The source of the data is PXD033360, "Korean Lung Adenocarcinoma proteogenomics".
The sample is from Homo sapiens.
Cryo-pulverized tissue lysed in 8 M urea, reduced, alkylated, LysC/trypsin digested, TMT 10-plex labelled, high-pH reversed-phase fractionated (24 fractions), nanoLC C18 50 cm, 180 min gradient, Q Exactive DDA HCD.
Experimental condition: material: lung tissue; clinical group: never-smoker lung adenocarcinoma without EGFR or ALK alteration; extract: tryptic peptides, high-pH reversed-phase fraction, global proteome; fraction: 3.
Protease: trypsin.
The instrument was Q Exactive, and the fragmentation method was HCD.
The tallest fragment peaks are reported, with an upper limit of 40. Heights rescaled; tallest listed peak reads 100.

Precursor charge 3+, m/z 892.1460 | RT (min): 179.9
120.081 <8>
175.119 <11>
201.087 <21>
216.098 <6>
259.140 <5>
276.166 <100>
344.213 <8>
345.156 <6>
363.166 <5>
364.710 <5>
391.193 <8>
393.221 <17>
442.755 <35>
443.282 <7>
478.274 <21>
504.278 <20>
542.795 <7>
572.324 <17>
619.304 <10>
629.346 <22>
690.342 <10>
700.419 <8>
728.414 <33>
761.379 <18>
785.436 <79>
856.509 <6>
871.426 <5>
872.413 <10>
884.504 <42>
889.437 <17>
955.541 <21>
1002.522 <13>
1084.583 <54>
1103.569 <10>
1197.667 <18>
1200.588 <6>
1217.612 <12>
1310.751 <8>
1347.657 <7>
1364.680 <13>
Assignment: [TMT6plex]-NVEGVGVAELLFNTIQAADIDTR
Confidence: 99%
Chemical formula: C114[13C]4H193N30[15N]O39; Theoretical neutral mass: 2673.4176 Da; Explained intensity: 88%; From protein: Actin-related protein 2 (ACTR2, P61160); Residues: 272-294; Protein's organism: Homo sapiens; Precursor neutral mass: 2673.416 Da; Cleavage: one end was not made by the enzyme
Peak labels: imm F 120.081 | y1 175.119 | int AE 201.087 | int NT 216.098 | y2-NH3 259.140 | y2 276.166 | b1 344.213 | int FNT-H2O 345.156 | int FNT 363.166 | y3 391.193 | b2 443.282 | y4 504.278 | b3 572.324 | y5 619.304 | b4 629.346 | y6 690.342 | a5 700.419 | b5 728.414 | y7 761.379 | b6 785.436 | a7 856.509 | y8-H2O 871.426 | y8-NH3 872.413 | b7 884.504 | y8 889.437 | b8 955.541 | y9 1002.522 | b9 1084.583 | y10 1103.569 | b10 1197.667 | y11-NH3 1200.588 | y11 1217.612 | b11 1310.751 | y12-NH3 1347.657 | y12 1364.680